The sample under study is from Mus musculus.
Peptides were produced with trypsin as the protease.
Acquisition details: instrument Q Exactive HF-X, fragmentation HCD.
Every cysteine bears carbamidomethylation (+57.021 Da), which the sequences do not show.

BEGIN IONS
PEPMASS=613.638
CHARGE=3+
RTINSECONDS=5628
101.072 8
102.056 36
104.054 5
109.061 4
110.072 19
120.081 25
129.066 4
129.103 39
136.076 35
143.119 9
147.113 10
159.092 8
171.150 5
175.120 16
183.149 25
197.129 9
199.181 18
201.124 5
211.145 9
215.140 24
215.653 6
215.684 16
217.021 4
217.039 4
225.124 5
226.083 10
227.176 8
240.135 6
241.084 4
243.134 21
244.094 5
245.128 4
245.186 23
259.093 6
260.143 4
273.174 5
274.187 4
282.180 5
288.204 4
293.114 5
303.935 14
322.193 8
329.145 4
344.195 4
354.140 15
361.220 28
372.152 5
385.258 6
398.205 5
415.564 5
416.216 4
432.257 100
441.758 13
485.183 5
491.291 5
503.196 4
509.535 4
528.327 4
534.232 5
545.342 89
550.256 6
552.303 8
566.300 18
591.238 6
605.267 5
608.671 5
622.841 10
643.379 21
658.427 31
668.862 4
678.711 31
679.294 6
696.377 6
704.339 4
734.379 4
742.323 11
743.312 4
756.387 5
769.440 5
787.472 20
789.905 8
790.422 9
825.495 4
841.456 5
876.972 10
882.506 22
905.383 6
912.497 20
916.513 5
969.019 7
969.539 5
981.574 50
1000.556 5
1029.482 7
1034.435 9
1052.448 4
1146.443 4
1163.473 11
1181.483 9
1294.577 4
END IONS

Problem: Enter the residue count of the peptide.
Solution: Residue count: 15.

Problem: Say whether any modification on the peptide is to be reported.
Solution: No.

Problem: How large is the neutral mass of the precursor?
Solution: Mass (neutral) 1837.892 Da, computed as (m/z − 1.00728) × 3.

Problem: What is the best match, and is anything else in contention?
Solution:
1) ENQMKEYEELLASVR (prob. 99%)

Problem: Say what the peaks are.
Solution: {"432.257": "y4", "545.342": "y5", "102.056": "a1", "136.076": "imm(Y)", "658.427": "y6", "361.220": "y3", "215.140": "internal-EL-CO", "243.134": "internal-EL", "787.472": "y7", "199.181": "internal-LL-CO", "175.120": "y1", "354.140": "b3-H2O", "1163.473": "b9-H2O", "742.323": "b6-H2O", "226.083": "b2-H2O", "1181.483": "b9", "1034.435": "b8-H2O", "227.176": "internal-LL", "789.905": "y13-NH3 2+", "101.072": "imm(Q)", "259.093": "internal-EE", "550.256": "internal-KEYE", "591.238": "b9 2+", "905.383": "b7-H2O", "485.183": "b4-H2O", "104.054": "imm(M)", "225.124": "internal-EL-H2O", "372.152": "b3", "273.174": "y5 2+", "244.094": "b2", "916.513": "y8", "293.114": "internal-EY", "344.195": "y3-NH3", "668.862": "y11 2+", "734.379": "y12 2+", "260.143": "internal-MK", "241.084": "internal-EE-H2O", "274.187": "y2", "1294.577": "b10", "1052.448": "b8", "743.312": "b6-NH3", "503.196": "b4"}

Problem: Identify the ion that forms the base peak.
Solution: The peak at m/z 432.257 is the ion y4, which here means the last 4 residues (ASVR), charge 1+.